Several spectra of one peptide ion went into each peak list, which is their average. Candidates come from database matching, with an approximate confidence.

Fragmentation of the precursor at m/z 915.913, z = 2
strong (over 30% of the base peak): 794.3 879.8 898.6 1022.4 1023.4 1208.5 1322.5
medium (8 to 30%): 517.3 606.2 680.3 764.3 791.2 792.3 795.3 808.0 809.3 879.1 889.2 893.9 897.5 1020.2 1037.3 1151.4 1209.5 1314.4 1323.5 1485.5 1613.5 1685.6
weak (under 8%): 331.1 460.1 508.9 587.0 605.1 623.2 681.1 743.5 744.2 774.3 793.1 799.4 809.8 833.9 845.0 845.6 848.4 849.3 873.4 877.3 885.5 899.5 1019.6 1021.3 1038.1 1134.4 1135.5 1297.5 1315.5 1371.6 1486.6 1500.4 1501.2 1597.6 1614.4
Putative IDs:
#1 SEEYNWDLNYGEIAK (confidence 99%)
Modified residues: none
Intensity explained: 69%
Backbone bonds with an ion: 11 of 14
Protein's organism: Escherichia coli
Fragment matches: 331.1 y3, 460.1 y4, 517.3 y5, 605.1 b5-H2O, 606.2 b5-NH3, 623.2 b5, 680.3 y6, 743.5 y12^2, 791.2 b6-H2O, 792.3 b6-NH3, 794.3 y7, 795.3 y7 13C, 808.0 y13^2, 809.3 b6, 1020.2 b8-NH3, 1021.3 b8-NH3 13C, 1022.4 y9, 1023.4 y9 13C, 1037.3 b8, 1134.4 b9-NH3, 1151.4 b9, 1208.5 y10, 1209.5 y10 13C, 1297.5 b10-NH3, 1314.4 b10, 1315.5 b10 13C, 1322.5 y11, 1323.5 y11 13C, 1371.6 b11, 1485.5 y12, 1486.6 y12 13C, 1500.4 b12, 1597.6 y13-NH3, 1613.5 b13, 1614.4 b13 13C

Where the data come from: Species of origin: Escherichia coli. The fragmentation method was CID. Fragment masses are of low resolution, good to about 0.5 m/z.